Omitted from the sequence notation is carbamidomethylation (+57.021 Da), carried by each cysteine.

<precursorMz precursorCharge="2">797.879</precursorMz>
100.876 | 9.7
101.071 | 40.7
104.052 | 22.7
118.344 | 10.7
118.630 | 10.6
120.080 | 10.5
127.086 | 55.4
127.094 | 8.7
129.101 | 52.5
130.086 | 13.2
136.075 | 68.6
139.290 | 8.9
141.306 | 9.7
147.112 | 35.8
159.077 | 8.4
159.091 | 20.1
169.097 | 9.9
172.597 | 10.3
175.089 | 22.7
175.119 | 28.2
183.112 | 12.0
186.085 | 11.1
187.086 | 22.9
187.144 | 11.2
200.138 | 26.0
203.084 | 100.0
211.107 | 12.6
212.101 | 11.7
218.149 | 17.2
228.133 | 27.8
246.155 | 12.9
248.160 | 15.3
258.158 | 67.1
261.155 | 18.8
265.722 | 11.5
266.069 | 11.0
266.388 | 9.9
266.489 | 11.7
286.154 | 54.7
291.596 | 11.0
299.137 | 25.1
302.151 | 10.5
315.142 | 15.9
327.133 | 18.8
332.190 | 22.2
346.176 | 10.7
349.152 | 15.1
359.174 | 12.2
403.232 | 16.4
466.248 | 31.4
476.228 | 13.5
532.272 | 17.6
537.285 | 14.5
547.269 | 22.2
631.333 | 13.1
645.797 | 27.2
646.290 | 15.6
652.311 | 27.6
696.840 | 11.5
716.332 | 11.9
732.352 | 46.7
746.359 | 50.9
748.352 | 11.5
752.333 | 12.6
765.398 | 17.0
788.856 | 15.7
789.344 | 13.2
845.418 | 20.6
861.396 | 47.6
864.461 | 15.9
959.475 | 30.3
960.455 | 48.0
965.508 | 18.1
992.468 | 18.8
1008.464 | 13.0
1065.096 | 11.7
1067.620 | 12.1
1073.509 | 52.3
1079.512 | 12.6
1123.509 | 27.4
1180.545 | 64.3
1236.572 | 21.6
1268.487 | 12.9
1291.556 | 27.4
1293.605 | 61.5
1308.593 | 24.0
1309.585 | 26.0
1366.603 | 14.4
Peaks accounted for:
  147.112 y1 +K
  261.155 y2 +N
  332.190 y3 +A
  403.232 y4 +A
  532.272 y5 +E
  631.333 y6 +V
  746.359 y7 +D
  959.475 y9 +NV
  1073.509 y10 +N
  1236.572 y11 +Y
  1293.605 y12 +G
  696.840 y13++ +V
  732.352 y14++ +A
  203.084 b2 +MA
  302.151 b3 +V
  359.174 b4 +G
  129.101 y1-H2O
  130.086 y1-NH3
  175.089 a2
  228.133 int AVG
  104.052 immonium M
  136.075 immonium Y
Potential peptides:
1) MAVGYNNVDVEAANK | very high
Modifications: none | Calculated mass: 1593.7457 Da | Share of listed intensity explained: 36% | Bond coverage: 13 of 14 | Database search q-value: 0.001 | Source protein: glycerate dehydrogenase (AXG93_3384s1960, A0A176WGK2) | Protein positions: 92-106 | Organism: Marchantia polymorpha | Measured neutral mass: 1593.743 Da | Residues whose order the peaks leave open: N7-V8

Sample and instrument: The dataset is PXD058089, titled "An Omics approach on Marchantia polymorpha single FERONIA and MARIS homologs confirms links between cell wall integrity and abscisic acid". Source organism: Marchantia polymorpha. The sample: run type: fraction series; material: thallus with rhizoids; pooled conditions: Tak-1, Tak-2, Mpfer-1, Mpmri-1; extract: strong cation exchange fractionation; fraction: SCX fraction 5. For digestion, trypsin was used. The fragmentation method was HCD, and the measurements were made on Q Exactive Plus.